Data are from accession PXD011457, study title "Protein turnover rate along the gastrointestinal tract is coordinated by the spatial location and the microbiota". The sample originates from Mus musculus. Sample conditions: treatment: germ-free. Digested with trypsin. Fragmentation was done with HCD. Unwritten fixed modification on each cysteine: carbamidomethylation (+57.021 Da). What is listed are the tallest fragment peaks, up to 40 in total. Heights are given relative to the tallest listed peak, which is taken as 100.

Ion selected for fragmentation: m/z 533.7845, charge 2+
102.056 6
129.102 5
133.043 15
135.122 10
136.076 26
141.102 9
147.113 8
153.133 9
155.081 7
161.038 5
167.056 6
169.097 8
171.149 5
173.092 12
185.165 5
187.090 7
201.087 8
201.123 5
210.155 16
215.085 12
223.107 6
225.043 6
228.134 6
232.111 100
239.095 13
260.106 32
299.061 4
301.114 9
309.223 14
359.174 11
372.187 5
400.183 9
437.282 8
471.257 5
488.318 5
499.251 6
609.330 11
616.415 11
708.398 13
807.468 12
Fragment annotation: 133.043 [a1] | 135.122 [y1-H2O] | 153.133 [y1] | 210.155 [y2] | 228.134 [internal-GAV] | 232.111 [a2] | 260.106 [b2] | 301.114 [internal-GDGA] | 309.223 [y3] | 359.174 [b3] | 437.282 [y5] | 609.330 [y7] | 708.398 [y8] | 807.468 [y9]
Matches: {"CVVVGDGAVGK(+6)": "confident"}
Modified residues: a heavy SILAC label on K11
Formula: C38[13C]6H77N13O15S
Monoisotopic mass: 1065.5584 Da
Bond coverage: 7 of 10
Neutral mass: 1065.554 Da
Residues the ladder does not order: C1-V2, G5-D6, G7-A8